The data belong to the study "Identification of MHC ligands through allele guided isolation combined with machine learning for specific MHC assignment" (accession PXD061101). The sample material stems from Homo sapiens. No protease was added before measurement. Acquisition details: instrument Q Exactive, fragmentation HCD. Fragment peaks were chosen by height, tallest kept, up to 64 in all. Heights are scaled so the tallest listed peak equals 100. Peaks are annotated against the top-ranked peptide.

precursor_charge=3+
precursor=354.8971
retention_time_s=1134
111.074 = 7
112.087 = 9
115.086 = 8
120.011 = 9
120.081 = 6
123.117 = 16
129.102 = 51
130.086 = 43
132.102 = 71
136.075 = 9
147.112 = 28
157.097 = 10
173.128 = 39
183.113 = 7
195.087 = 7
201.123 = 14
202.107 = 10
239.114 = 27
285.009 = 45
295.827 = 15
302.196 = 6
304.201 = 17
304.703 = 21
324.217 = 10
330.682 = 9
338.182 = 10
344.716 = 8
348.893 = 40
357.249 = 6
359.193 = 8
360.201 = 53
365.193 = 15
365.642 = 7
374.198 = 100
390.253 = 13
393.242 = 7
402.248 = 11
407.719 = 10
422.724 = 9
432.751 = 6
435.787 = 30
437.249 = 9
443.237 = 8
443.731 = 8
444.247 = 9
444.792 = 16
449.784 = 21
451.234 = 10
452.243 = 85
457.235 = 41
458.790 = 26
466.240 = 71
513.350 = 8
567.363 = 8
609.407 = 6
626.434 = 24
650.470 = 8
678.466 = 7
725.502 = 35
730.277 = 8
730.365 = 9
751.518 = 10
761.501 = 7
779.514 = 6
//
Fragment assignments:
| m/z | ion |
|---|---|
| 147.112 | y1 |
| 357.249 | y3 |
| 513.350 | y4 |
| 626.434 | y5 |
| 725.502 | y6 |
| 239.114 | b2 |
| 338.182 | b3 |
| 437.249 | b4 |
| 402.248 | b7 2+ |
| 458.790 | b8 2+ |
| 129.102 | y1-H2O |
| 130.086 | y1-NH3 |
| 609.407 | y5-NH3 |
| 344.716 | b6-H2O 2+ |
| 393.242 | b7-H2O 2+ |
| 449.784 | b8-H2O 2+ |
| 348.893 | precursor-H2O 3+ |
| 112.087 | Imm-R-NH3 |
Sequence: HTVVLRPLK
ID confidence: 99%
Modified residues: none
Chemical formula: C49H87N15O11
Monoisotopic mass: 1061.6709 Da
Precursor mass error: -1.4 ppm
Cleavages seen: 7 of 8
Protein: Translocon-associated protein subunit beta (SSR2, P43308)
Position in protein: 91-99
Organism: Homo sapiens
Observed mass: 1061.669 Da